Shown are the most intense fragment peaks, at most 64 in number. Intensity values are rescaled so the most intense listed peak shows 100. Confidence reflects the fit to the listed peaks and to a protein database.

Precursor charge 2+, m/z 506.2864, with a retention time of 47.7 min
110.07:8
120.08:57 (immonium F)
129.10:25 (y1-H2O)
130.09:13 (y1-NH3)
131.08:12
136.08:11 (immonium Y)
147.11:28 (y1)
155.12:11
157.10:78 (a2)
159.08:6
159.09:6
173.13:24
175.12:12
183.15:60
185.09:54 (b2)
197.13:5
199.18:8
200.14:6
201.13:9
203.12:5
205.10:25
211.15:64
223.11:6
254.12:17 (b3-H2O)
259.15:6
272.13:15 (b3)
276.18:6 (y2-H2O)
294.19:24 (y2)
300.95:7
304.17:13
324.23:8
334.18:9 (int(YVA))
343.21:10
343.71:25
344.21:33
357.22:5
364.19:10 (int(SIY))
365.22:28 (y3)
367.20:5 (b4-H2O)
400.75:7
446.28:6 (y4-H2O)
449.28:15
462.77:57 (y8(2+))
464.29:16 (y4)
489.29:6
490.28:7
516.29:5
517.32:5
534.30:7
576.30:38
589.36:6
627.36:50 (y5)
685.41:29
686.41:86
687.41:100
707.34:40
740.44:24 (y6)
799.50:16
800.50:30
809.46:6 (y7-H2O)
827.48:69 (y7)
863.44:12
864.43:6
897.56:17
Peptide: SPSIYVAFK (confident)
Mods: none; Molecular formula: C49H74N10O13; Calculated mass: 1010.5437 Da; Error: +14.4 ppm; Matched intensity: 43%; Source protein: Isoleucine--tRNA ligase (ileS, A0A7Z8CYC5); Taxon: Carnobacterium divergens; Measured neutral mass: 1010.558 Da; Stretches of unproven order: none

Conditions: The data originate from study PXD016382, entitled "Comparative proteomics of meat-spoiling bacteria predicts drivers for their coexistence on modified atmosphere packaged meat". Conditions of this sample: material: bacterial cells; medium: meat simulation medium; time: exponential growth phase. Digested with trypsin. Fragmentation was carried out by HCD, with Q Exactive HF-X as the instrument.